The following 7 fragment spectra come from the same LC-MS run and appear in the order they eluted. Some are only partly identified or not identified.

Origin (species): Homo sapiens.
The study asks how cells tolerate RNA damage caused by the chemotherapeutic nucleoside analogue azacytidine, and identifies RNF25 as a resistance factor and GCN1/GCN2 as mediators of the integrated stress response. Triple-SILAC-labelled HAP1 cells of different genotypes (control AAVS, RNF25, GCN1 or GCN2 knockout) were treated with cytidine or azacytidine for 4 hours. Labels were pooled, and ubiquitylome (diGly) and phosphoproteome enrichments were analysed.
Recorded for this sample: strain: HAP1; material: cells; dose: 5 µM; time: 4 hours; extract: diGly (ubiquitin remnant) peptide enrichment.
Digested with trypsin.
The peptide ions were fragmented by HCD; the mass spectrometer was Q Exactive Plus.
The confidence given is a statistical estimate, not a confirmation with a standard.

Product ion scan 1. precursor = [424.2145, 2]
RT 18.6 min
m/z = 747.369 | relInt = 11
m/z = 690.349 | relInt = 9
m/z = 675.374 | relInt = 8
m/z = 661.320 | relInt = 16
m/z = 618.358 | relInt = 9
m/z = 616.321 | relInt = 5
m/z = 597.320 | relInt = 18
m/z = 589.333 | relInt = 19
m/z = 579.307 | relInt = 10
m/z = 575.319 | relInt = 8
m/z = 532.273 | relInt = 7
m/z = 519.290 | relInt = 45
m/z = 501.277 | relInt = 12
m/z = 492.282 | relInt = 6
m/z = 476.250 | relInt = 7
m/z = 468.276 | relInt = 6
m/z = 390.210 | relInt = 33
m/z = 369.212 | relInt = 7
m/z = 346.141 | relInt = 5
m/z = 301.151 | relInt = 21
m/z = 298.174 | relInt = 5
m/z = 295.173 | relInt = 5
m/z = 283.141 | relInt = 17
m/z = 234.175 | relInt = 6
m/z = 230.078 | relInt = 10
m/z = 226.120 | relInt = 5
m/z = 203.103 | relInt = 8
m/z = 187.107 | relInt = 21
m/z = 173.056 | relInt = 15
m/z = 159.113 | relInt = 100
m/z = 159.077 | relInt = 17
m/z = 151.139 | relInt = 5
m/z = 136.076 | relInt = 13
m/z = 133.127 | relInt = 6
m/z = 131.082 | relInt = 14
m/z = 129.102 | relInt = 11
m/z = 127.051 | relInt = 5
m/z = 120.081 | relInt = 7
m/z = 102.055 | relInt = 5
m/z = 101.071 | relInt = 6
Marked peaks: 151.139 y1+; 298.174 y2+; 369.212 y3+; 532.273 y4+; 661.320 y5+; 187.107 b2+; 133.127 y1-H2O+; 234.175 y2-CH4SO+; 468.276 y4-CH4SO+; 597.320 y5-CH4SO+; 159.113 a2+; 102.055 imm(E); 136.076 imm(Y)
Rank 1: SVEYAM[Oxidation]K[Label:2H(4)]
Match confidence: moderate, 80%
Observed mass: 846.414 Da

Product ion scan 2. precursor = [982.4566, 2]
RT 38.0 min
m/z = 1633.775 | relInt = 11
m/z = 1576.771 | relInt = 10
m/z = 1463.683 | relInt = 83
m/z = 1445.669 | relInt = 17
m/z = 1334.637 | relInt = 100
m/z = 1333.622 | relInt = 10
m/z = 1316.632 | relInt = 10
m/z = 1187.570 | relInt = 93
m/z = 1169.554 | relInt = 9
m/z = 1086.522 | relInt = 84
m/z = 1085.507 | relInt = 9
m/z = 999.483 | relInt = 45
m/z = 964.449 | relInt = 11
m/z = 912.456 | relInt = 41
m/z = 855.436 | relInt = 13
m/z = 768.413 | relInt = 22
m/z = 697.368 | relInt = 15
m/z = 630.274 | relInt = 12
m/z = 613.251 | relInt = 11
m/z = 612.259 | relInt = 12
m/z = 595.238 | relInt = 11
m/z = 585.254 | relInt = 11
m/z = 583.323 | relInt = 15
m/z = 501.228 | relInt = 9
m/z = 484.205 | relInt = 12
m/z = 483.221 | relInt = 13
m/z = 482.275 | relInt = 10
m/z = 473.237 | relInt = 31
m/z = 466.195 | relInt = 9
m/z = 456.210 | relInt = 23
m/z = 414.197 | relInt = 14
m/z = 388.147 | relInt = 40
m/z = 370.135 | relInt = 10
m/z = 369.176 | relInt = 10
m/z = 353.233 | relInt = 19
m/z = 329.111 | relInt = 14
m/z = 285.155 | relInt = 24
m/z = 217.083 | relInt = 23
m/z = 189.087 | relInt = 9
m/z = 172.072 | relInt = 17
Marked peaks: 353.233 y3+; 482.275 y4+; 583.323 y5+; 697.368 y6+; 855.436 y8+; 912.456 y9+; 999.483 y10+; 1086.522 y11+; 1187.570 y12+; 1334.637 y13+; 1463.683 y14+; 1576.771 y15+; 1633.775 y16+; 217.083 b2+; 388.147 b4+; 501.228 b5+; 630.274 b6+; 1169.554 y12-H2O+; 1316.632 y13-H2O+; 1445.669 y14-H2O+; 370.135 b4-H2O+; 483.221 b5-H2O+; 484.205 b5-NH3+; 612.259 b6-H2O+; 613.251 b6-NH3+; 189.087 a2+; 473.237 a5+; 172.072 internal NG; 285.155 internal NGL; 414.197 internal ENGL
Rank 1: SENGLEFTSSGSANTETTK[Label:2H(4)]
Match confidence: very high, 99%
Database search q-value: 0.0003 | Observed mass: 1962.899 Da | Stretches of unproven order: S1-E2, S12-A13, T17-K19

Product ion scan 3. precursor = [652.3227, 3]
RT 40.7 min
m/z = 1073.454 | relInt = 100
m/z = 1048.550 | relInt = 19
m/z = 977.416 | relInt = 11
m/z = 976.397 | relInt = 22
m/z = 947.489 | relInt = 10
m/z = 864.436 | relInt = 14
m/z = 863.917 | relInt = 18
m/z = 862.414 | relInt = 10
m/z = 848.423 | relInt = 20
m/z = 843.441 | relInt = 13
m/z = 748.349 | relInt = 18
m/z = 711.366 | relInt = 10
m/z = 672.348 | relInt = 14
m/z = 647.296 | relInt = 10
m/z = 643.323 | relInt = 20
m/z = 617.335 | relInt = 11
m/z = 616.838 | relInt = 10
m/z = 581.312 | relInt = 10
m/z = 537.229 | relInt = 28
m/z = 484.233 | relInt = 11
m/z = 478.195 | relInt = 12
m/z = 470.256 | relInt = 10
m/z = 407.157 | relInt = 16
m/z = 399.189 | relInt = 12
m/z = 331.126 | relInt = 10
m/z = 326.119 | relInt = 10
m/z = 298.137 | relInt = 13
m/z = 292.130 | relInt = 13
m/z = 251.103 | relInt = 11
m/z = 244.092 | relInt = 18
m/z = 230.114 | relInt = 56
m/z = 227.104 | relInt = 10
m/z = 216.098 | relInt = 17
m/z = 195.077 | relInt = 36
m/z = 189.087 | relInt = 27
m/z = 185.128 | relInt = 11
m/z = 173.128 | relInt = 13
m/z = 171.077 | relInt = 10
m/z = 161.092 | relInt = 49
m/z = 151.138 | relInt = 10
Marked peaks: 151.138 y1+; 711.366 y6+; 848.423 y7+; 947.489 y8+; 1048.550 y9+; 581.312 y10++; 616.838 y11++; 189.087 b2+; 672.348 y12-NH3++; 171.077 b2-H2O+; 161.092 a2+; 331.126 internal SQD; 407.157 internal QDY; 478.195 internal DYQA; 617.335 y11++ 13C
Rank 1: TSQDYQALTVHDNLAM[Oxidation]K[Label:2H(4)]
Match confidence: very high, 99%
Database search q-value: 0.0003 | Observed mass: 1953.946 Da | Stretches of unproven order: T1-S2, Q3-Q6, D12-M16

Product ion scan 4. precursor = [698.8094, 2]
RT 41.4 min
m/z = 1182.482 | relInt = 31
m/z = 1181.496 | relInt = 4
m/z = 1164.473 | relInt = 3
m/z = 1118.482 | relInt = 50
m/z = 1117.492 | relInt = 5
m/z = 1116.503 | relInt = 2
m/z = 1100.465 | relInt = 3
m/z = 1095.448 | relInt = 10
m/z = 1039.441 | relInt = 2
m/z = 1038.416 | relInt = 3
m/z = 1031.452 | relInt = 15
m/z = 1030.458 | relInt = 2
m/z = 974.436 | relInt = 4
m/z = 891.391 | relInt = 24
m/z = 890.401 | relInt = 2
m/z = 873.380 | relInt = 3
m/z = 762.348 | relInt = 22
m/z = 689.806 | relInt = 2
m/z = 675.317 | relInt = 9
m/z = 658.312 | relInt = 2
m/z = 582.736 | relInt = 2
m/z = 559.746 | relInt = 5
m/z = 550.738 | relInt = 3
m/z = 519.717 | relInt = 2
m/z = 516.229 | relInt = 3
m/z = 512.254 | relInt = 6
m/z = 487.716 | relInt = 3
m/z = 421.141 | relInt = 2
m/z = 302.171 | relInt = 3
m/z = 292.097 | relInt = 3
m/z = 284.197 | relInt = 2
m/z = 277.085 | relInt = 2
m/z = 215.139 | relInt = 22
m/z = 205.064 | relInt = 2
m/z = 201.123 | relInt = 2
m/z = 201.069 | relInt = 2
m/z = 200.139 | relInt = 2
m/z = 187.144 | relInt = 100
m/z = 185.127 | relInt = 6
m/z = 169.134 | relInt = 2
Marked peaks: 185.127 y1+; 284.197 y2+; 512.254 y3+; 675.317 y4+; 762.348 y5+; 891.391 y6+; 519.717 y7++; 1095.448 y8+; 1182.482 y9+; 215.139 b2+; 302.171 b3+; 873.380 y6-H2O+; 487.716 y7-CH4SO++; 1031.452 y8-CH4SO+; 1118.482 y9-CH4SO+; 1164.473 y9-H2O+; 582.736 y9-H2O++; 187.144 a2+; 689.806 precursor-H2O++; 201.123 internal LS; 205.064 internal GM[+15.9949]; 277.085 internal M[+15.9949]E; 292.097 internal SGM[+15.9949]; 421.141 internal SGM[+15.9949]E
Rank 1: TLSGM[+15.9949]ESYC[+125.0477]VR[+10.0083]
Match confidence: high, 90%
Observed mass: 1395.604 Da

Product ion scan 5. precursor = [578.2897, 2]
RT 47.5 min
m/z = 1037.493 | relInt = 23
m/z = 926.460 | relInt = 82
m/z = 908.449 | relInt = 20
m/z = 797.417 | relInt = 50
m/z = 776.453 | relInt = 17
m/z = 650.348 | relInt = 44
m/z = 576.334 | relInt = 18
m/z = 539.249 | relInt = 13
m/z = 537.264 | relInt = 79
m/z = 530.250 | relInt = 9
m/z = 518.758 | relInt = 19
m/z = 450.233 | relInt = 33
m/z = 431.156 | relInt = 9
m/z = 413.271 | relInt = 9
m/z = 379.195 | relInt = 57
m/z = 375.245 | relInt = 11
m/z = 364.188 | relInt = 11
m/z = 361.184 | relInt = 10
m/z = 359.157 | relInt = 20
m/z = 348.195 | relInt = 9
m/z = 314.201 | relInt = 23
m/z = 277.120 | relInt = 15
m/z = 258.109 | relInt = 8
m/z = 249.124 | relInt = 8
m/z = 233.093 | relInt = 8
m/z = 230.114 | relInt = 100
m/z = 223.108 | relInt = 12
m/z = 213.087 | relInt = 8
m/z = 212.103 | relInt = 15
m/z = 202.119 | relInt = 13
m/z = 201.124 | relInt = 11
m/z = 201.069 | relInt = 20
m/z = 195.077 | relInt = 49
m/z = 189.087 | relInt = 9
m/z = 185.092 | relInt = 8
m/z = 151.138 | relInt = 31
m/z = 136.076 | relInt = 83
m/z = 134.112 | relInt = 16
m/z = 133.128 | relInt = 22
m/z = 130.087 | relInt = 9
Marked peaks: 151.138 y1+; 379.195 y2+; 450.233 y3+; 537.264 y4+; 650.348 y5+; 797.417 y6+; 926.460 y7+; 230.114 b2+; 359.157 b3+; 133.128 y1-H2O+; 134.112 y1-NH3+; 361.184 y2-H2O+; 908.449 y7-H2O+; 1037.493 y8-NH3+; 518.758 y8-H2O++; 212.103 b2-H2O+; 213.087 b2-NH3+; 202.119 a2+; 201.124 internal LS; 249.124 internal EF-CO; 258.109 internal QE; 277.120 internal EF
Rank 1: TQEFLSAC[+125.0477]K[+4.0251]
Match confidence: high, 90%
Observed mass: 1154.565 Da

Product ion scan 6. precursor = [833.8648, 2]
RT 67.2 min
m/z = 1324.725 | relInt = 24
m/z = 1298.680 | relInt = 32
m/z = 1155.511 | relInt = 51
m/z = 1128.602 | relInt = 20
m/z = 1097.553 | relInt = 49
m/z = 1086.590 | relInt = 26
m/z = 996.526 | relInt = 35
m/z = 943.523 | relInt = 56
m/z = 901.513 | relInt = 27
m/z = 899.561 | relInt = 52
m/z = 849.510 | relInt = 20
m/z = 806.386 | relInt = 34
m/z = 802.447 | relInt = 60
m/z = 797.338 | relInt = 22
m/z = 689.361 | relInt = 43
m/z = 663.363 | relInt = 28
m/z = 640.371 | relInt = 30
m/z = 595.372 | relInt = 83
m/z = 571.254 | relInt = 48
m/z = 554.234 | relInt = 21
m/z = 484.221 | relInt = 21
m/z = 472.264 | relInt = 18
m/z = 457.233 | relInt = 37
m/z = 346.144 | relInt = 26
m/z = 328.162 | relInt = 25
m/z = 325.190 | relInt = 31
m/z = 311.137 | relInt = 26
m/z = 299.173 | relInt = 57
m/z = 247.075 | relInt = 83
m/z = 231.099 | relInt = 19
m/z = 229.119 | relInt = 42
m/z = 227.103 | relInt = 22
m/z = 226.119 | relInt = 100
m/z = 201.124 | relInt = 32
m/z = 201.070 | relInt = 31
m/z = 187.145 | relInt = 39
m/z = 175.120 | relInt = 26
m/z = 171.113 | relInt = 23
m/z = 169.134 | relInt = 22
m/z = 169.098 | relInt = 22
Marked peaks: 1155.511 y9+
Rank 1: FSGGYPALMDC[+125.0477]MNK[+8.0142]
Match confidence: low, 55%
Observed mass: 1665.715 Da

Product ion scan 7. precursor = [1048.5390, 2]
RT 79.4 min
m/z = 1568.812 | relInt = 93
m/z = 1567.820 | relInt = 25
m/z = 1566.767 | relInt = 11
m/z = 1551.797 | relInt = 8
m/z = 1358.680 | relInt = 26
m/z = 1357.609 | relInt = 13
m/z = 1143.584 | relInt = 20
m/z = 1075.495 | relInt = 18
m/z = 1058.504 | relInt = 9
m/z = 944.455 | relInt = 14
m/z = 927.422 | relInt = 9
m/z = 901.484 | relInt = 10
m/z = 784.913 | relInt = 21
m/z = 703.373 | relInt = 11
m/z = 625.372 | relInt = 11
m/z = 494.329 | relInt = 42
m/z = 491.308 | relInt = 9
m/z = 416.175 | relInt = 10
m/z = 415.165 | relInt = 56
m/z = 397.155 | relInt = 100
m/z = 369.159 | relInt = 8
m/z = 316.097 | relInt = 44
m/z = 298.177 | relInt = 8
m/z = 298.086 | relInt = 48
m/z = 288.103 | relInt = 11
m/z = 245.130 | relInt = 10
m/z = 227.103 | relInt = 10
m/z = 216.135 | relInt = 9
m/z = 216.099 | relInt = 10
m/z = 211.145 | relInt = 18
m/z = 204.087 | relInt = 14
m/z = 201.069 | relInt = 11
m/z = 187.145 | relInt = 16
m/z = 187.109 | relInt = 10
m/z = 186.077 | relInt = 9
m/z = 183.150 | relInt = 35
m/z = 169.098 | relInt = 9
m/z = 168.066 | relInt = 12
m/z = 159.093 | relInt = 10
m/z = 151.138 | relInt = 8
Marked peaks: 151.138 y1+; 494.329 y4+; 625.372 y5+; 901.484 y7+; 1143.584 y9+; 1358.680 y11+; 1568.812 y13+; 784.913 y13++; 316.097 b2+; 415.165 b3+; 1551.797 y13-NH3+; 298.086 b2-H2O+; 397.155 b3-H2O+; 201.069 a1+; 288.103 a2+; 169.098 internal SV-H2O; 183.150 internal LP-CO; 187.109 internal SV; 211.145 internal LP; 216.099 internal SQ; 245.130 internal PF; 298.177 internal PLS
Rank 1: C[+125.0477]SVLPLSQNQEFMPFVK[+4.0251]
Match confidence: high, 90%
Observed mass: 2095.063 Da